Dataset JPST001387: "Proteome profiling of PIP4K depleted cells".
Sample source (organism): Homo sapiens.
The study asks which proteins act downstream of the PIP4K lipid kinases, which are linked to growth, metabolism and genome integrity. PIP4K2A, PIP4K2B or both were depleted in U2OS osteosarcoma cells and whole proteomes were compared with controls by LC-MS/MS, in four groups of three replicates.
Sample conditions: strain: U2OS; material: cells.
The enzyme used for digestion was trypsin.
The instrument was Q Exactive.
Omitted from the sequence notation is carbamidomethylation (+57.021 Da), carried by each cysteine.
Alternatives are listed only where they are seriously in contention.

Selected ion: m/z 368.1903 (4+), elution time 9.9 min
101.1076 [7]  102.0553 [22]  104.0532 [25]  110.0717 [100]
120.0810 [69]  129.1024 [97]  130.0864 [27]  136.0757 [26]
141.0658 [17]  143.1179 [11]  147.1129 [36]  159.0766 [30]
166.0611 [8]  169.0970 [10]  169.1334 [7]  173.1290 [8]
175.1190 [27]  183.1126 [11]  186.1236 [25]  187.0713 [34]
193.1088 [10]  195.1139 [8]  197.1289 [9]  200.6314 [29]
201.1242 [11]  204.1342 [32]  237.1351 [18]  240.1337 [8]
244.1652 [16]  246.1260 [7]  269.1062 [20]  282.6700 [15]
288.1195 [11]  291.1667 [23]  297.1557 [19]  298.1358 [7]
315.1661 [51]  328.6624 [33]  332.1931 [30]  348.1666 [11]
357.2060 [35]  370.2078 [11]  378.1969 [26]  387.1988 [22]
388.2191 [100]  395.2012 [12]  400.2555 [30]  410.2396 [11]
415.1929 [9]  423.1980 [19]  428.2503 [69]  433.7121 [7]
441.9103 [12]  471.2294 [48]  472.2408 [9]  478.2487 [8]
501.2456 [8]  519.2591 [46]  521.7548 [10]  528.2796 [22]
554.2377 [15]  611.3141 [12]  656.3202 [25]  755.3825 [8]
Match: KGEITGEVHMPSGK (prob. 99%)
Formula: C62H104N18O21S | Calculated monoisotopic mass: 1468.7344 Da | Mass error: -1.6 ppm | Explained intensity: 69% | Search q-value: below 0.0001 | Protein: Filamin-B (FLNB, O75369) | Location: 1757-1770 | Organism: Homo sapiens | Order not shown by the fragments: K1-G2, G6-E7
Labelled peaks:
101.1076: a1+
102.0553: Imm-E
104.0532: Imm-M
110.0717: Imm-H
129.1024: y1-H2O+
130.0864: y1-NH3+
141.0658: int TG-H2O
147.1129: y1+
159.0766: int TG
169.0970: b2-NH3+
186.1236: b2+
187.0713: int GE
204.1342: y2+
237.1351: int VH
269.1062: int HM
288.1195: int TGE
291.1667: y3+
297.1557: b3-H2O+
298.1358: b3-NH3+
315.1661: b3+
328.6624: y6++
370.2078: y4-H2O+
378.1969: y7++
388.2191: y4+
400.2555: a4+
410.2396: b4-H2O+
423.1980: int GEVH
428.2503: b4+
433.7121: y8-H2O++
471.2294: y9++
501.2456: y5-H2O+
519.2591: y5+
521.7548: y10++
656.3202: y6+
755.3825: y7+